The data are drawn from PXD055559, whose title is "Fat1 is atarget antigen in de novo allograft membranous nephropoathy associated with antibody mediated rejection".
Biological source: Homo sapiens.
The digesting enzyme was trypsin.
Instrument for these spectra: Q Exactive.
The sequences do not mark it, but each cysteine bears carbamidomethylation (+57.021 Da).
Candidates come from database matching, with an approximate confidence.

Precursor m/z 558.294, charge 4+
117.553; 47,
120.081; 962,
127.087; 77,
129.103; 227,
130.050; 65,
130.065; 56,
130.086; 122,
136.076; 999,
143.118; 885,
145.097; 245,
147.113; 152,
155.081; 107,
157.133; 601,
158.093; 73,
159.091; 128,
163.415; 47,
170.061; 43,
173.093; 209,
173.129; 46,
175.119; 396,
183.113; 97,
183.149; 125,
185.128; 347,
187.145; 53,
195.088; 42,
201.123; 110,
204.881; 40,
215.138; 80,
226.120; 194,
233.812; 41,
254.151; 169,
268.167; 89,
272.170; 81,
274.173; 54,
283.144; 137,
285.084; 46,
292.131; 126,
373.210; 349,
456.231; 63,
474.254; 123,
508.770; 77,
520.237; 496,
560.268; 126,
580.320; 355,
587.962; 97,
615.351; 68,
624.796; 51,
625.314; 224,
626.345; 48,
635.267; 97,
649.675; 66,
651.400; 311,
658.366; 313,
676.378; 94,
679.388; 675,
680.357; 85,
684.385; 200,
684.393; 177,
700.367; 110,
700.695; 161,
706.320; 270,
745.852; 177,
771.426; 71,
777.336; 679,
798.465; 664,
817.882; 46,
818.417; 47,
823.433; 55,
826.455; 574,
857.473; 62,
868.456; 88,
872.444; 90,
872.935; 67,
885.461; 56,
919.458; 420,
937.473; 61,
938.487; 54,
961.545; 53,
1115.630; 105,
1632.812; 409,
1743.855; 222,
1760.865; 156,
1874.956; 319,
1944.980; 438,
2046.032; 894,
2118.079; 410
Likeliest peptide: LATALQK[+14.0157]LEEAEK[+14.0157]AADESER
Confidence: more likely than not, 80%
Other possibilities: another sequence or form [less likely, 20%]
Precursor neutral mass: 2229.147 Da
Explained peaks: 157.133 a2 | 158.093 y1-NH3 | 175.119 y1 | 185.128 b2 | 268.167 b3-H2O | 520.237 y4 | 560.268 y10++ | 624.796 y11++ | 625.314 y16+++ | 635.267 y5 | 745.852 y13++ | 777.336 y7 | 798.465 b15++ | 919.458 y8 | 937.473 y16++ | 1632.812 y14 | 1743.855 y15-NH3 | 1760.865 y15 | 1944.980 y17 | 2046.032 y18